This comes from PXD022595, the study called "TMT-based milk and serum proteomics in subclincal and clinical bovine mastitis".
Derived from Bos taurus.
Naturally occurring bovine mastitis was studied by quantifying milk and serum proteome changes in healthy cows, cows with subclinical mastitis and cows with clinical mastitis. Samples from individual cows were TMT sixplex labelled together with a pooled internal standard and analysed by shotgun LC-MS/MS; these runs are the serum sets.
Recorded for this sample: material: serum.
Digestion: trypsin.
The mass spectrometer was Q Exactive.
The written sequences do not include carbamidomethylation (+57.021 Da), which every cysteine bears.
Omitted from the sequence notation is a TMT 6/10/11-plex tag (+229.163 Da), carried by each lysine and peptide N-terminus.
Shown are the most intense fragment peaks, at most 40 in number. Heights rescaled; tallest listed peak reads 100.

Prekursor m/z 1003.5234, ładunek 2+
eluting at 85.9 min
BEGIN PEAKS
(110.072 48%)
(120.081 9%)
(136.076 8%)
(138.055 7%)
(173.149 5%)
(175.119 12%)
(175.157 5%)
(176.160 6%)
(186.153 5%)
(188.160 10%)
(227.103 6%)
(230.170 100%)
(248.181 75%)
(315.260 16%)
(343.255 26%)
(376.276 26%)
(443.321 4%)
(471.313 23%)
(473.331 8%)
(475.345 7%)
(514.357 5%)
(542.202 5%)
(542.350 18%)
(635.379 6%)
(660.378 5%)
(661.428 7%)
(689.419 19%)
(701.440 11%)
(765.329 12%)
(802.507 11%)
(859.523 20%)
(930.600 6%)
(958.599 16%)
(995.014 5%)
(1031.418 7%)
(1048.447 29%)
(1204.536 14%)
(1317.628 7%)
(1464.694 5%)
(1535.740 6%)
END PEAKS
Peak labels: imm(F) at 120.081; y1 at 175.119; intact tag at 230.170; a1 at 315.260; b1 at 343.255; a2 at 443.321; b2 at 471.313; a3 at 514.357; b3 at 542.350; a4 at 661.428; b4 at 689.419; y7 at 765.329; b5 at 802.507; b6 at 859.523; a7 at 930.600; b7 at 958.599; p-NH3²⁺ at 995.014; y10-NH3 at 1031.418; y10 at 1048.447; y12 at 1204.536; y13 at 1317.628; y14 at 1464.694; y15 at 1535.740
Best hit: LQAFLGVPGEGQGCTSR
Chance of being right: 0.99
Modified residues: only the fixed ones; Molecular formula: C83[13C]4H141N24[15N]O27S; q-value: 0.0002